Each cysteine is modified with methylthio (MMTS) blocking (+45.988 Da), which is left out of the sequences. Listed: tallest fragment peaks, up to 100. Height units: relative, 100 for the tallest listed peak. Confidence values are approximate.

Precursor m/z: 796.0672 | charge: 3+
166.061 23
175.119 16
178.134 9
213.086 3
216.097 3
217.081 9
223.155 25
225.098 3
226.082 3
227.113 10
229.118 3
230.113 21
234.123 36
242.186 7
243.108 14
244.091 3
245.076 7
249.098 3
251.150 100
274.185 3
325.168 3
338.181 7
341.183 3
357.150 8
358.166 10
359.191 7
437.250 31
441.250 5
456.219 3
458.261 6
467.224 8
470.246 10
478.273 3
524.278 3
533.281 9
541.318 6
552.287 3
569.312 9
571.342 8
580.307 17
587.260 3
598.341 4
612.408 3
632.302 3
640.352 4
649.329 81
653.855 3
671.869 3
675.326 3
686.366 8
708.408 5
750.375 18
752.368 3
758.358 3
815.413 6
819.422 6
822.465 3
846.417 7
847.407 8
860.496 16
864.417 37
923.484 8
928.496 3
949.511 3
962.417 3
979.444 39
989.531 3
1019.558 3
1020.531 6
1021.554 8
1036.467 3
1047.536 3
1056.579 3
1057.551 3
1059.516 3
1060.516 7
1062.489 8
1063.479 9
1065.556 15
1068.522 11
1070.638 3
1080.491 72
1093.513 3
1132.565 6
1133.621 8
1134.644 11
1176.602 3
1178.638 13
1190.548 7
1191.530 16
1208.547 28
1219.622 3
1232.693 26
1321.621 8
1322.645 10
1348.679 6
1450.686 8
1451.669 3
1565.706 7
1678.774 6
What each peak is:
175.12 → y1 +R
274.19 → y2 +V
437.25 → y3 +Y
649.33 → y5 +PD
325.17 → y5^2+
750.38 → y6 +T
864.42 → y7 +N
979.44 → y8 +D
1080.49 → y9 +T
1208.55 → y10 +Q
1450.69 → y12 +EL
1565.71 → y13 +D
1678.77 → y14 +L
1068.52 → y18^2+
251.15 → b2 +LH
338.18 → b3 +S
467.22 → b4 +E
580.31 → b5 +L
708.41 → b6 +K
1065.56 → b9 +LDE
533.28 → b9^2+
1178.64 → b10 +L
653.86 → b11^2+ +Q
632.30 → y5-NH3
962.42 → y8-NH3
1062.49 → y9-H2O
1190.55 → y10-H2O
1191.53 → y10-NH3
1059.52 → y18-H2O^2+
1047.54 → b9-H2O
524.28 → b9-H2O^2+
223.16 → a2
213.09 → internal-PD
216.10 → internal-NT
217.08 → internal-SE
225.10 → internal-HS
229.12 → internal-LD
230.11 → internal-QT
242.19 → internal-LK
245.08 → internal-DE
458.26 → internal-SELK
Potential peptides:
- LHSELKLDELQTDNTPDYVR (prob. 99%)
Modified residues: none
Formula: C103H164N28O37
Monoisotopic mass: 2385.1812 Da
Matched intensity: 62%
Backbone bonds with an ion: 17 of 19
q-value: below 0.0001
Species: Saccharomyces cerevisiae
Stretches of unproven order: L1-H2, P16-D17

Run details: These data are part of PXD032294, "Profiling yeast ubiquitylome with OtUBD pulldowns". The sample under study is from Saccharomyces cerevisiae. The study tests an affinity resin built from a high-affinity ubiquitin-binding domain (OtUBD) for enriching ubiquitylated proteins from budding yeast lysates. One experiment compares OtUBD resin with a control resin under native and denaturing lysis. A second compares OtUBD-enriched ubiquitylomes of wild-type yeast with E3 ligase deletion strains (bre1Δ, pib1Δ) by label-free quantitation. Recorded for this sample: material: whole cell lysate, affinity pulldown eluate; medium: YPD; time: mid-exponential phase. Peptides were produced with trypsin as the protease. Measured on Q Exactive.